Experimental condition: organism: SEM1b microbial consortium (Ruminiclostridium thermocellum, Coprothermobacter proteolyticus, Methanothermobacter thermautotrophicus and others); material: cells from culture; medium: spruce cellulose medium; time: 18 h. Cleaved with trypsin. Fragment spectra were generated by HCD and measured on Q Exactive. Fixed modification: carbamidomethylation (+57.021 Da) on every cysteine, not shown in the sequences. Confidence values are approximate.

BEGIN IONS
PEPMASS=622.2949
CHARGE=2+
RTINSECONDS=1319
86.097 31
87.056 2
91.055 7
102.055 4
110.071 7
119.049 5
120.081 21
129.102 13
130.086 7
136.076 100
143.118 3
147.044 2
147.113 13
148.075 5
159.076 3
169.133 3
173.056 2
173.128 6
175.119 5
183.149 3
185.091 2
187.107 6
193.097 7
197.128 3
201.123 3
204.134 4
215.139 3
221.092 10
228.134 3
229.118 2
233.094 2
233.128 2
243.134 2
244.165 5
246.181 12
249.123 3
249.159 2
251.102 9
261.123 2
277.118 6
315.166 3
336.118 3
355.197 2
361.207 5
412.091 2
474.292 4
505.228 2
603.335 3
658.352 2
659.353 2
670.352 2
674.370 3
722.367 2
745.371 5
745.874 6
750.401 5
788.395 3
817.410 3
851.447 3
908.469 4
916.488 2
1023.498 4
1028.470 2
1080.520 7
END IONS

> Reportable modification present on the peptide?
No reportable modification.

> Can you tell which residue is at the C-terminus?
It is lysine (K).

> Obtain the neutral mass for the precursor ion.
Taking the proton mass 1.00728 off the m/z and then multiplying by 2 gives 1242.575 Da.

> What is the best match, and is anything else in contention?
YGDGTFEIDVK
Chance of being right: 0.99

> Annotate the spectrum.
147.113 -> y1 | 246.181 -> y2 | 361.207 -> y3 | 474.292 -> y4 | 603.335 -> y5 | 750.401 -> y6 | 851.447 -> y7 | 908.469 -> y8 | 1023.498 -> y9 | 1080.520 -> y10 | 221.092 -> b2 | 336.118 -> b3 | 129.102 -> y1-H2O | 130.086 -> y1-NH3 | 193.097 -> a2 | 159.076 -> int GT | 173.056 -> int GD | 201.123 -> int ID-CO | 215.139 -> int EI-CO | 229.118 -> int ID | 243.134 -> int EI | 249.123 -> int TF | 277.118 -> int FE | 505.228 -> int FEID | 86.097 -> imm. L/I | 102.055 -> imm. E | 120.081 -> imm. F | 136.076 -> imm. Y

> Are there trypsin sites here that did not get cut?
There are none.

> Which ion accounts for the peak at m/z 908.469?
The m/z 908.469 peak is y8, meaning the last 8 residues (GTFEIDVK), charge 1+.

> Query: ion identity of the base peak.
The signal at m/z 136.076 corresponds to imm. Y, namely the immonium ion of tyrosine.